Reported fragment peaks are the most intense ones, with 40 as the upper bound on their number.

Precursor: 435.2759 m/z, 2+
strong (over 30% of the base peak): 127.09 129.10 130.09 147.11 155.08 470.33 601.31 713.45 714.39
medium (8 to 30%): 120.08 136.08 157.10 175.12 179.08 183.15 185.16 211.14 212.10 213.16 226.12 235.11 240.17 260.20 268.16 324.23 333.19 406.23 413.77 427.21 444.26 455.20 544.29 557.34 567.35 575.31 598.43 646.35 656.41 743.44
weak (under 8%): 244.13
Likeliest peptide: [Carbamyl]-IDKPILK
Conf.: fairly high, 85%
Modified residues: carbamylation on the N-terminus
Theoretical neutral mass: 868.5382 Da
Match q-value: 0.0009
Observed mass: 868.537 Da
Order not fixed by the main ion series: P4-I5
Peak identities:
129.10,a1
130.09,y1-NH3
147.11,y1
157.10,b1
244.13,a2
260.20,y2
324.23,int. PIL
470.33,y4
598.43,y5
713.45,y6

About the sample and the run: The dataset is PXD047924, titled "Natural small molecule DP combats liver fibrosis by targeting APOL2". The material is from Homo sapiens. Sample conditions: strain: LX-2; material: hepatic stellate cell lysate (in vitro labeling); comparison: 10 µM DP-PT probe versus 10 µM DP-PT probe plus 50 µM DP. Protease used: trypsin. Acquisition: HCD on Q Exactive.